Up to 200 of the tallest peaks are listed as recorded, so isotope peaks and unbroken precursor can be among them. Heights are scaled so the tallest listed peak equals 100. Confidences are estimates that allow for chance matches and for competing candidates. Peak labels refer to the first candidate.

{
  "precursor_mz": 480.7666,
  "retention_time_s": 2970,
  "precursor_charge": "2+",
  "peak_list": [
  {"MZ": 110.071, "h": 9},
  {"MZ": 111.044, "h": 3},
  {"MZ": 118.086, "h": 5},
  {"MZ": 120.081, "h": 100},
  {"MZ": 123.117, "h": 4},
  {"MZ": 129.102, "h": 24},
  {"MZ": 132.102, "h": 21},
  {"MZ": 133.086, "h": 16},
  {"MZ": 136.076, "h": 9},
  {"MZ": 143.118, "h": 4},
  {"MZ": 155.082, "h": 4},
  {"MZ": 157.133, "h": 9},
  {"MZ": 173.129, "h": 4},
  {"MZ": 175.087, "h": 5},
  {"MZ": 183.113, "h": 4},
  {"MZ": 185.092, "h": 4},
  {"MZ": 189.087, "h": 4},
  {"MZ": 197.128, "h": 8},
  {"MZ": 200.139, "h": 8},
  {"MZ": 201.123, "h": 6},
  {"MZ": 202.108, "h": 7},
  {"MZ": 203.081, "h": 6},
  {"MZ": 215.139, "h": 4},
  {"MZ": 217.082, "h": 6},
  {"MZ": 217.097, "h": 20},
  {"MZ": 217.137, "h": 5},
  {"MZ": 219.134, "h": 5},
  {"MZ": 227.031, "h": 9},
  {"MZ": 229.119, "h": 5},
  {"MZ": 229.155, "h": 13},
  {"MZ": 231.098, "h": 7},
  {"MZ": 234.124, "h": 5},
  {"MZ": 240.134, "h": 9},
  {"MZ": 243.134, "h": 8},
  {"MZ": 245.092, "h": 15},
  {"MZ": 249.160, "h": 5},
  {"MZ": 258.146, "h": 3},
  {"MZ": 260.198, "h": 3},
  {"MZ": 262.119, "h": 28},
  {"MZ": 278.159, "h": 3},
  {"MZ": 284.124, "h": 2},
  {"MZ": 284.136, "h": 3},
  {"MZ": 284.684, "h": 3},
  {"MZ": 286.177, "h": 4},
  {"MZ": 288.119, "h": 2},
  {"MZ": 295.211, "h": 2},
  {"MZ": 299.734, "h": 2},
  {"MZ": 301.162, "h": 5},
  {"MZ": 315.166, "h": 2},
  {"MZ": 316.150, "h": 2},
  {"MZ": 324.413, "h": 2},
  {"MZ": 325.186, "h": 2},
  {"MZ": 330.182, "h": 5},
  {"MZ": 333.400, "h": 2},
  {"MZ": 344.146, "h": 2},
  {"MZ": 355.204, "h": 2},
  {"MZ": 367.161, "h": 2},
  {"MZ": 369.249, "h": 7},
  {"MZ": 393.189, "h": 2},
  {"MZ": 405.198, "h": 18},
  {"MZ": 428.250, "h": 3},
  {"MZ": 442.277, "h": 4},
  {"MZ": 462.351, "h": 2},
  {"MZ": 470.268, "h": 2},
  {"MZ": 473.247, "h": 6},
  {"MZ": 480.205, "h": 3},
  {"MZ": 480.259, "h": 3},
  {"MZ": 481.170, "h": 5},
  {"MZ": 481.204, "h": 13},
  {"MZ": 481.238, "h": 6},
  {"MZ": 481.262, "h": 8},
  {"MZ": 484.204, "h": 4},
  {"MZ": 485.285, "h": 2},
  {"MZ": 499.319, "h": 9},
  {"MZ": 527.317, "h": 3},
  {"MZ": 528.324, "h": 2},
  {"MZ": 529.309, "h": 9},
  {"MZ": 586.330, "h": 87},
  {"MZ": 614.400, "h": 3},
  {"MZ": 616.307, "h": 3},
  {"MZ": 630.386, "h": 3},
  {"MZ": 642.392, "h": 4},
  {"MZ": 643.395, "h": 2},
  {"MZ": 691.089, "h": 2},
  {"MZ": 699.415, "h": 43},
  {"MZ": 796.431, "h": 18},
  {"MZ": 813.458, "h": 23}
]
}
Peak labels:
* 132.102 = y1 +L
* 229.155 = y2 +P
* 286.177 = y3 +G
* 442.277 = y4 +R
* 529.309 = y5 +S
* 586.330 = y6 +G
* 699.415 = y7 +I
* 813.458 = y8 +N
* 262.119 = b2 +FN
* 796.431 = y8-17
* 245.092 = b2-17
* 234.124 = a2
* 155.082 = int GP
* 240.134 = int IGS-18
* 258.146 = int IGS
* 301.162 = int GSR
* 120.081 = immonium F
Match: FNIGSRGPL, near certain, 99%
Mods: none; Formula: C43H69N13O12; Calculated mass: 959.5189 Da; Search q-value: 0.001; Organism: Homo sapiens; Measured neutral mass: 959.519 Da; Stretches of unproven order: none

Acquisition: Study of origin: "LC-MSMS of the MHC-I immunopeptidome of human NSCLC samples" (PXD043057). Organism of origin: Homo sapiens. Conditions of this sample: material: lung tumor tissue; clinical group: non-small cell lung carcinoma; extract: MHC class I immunoprecipitation (W6/32), eluted peptides. The peptides went into the measurement without being digested by a protease. Instrument: orbitrap.